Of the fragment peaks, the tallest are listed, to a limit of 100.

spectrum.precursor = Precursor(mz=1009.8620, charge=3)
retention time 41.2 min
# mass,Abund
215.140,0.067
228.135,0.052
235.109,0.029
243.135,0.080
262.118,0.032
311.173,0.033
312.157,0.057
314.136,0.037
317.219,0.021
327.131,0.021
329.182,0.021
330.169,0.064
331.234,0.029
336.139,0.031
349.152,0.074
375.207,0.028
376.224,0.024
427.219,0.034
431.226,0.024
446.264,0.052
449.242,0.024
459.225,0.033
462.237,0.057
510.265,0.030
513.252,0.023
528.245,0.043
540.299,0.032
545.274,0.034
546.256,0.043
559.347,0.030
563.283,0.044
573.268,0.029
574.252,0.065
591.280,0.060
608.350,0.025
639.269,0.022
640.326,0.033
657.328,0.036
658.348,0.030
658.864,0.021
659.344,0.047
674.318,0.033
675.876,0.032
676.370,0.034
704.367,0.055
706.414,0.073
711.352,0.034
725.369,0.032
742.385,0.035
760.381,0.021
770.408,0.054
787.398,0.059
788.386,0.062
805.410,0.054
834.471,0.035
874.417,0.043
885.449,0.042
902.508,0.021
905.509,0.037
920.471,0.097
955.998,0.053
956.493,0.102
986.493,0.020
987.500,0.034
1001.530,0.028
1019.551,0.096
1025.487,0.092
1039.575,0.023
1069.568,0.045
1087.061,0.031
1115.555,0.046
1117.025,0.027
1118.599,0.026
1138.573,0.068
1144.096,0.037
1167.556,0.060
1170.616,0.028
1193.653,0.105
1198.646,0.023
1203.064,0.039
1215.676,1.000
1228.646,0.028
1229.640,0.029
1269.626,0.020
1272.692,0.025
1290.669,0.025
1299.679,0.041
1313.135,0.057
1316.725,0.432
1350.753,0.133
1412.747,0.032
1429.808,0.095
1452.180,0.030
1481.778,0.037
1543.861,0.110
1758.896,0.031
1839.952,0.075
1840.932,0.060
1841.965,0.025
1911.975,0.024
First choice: LNNDSVVIYVAPNDTLALQIYHEVNGR
Confidence: fairly high
Not ruled out: none in contention
Modified residues: none
Elemental formula: C134H211N37O43
Theoretical neutral mass: 3026.5461 Da
Error: +5.9 ppm
Matched intensity: 13%
Residues whose order the peaks leave open: L1-N2, N3-V7, Y9-V10, P12-T15, H22-R27
Assigned peaks: {"y(17)++ M+1": 956.493, "y(16)++": 920.471, "y(16)": 1839.952, "y(17)++": 955.998, "b(2)": 228.135, "y(9)": 1115.555, "y(7)": 874.417, "y(11)": 1299.679, "b(7)": 742.385, "y(8)": 987.500, "y(6)": 711.352, "y(12)": 1412.747, "y(19)++": 1087.061, "y(10) M+1": 1229.640, "y(10)": 1228.646, "b(11)-H2O": 1170.616}
Looks chimeric with: LESFNLTPVNAQFIDAIK (2+, m/z 1010.54): b(2) 243.135, b(3) 330.169, y(3) 331.234, y(4) 446.264, y(5) 559.347, b(5) 591.280, b(6) 704.367, y(6) 706.414, b(7) 805.410, y(7) 834.471, y(8) 905.509, b(9) 1001.530, y(9) 1019.551, y(11) 1215.676, y(12) 1316.725, y(13) 1429.808

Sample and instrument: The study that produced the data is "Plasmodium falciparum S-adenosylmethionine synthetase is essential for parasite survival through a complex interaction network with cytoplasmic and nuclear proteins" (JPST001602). Experimental condition: organism: Plasmodium falciparum; strain: NF54; extract: streptavidin pull-down of biotinylated proteins; method: nanoLC-MS/MS Orbitrap Exploris 480 DDA positive mode. Digestion protease: trypsin. Fragmented using HCD.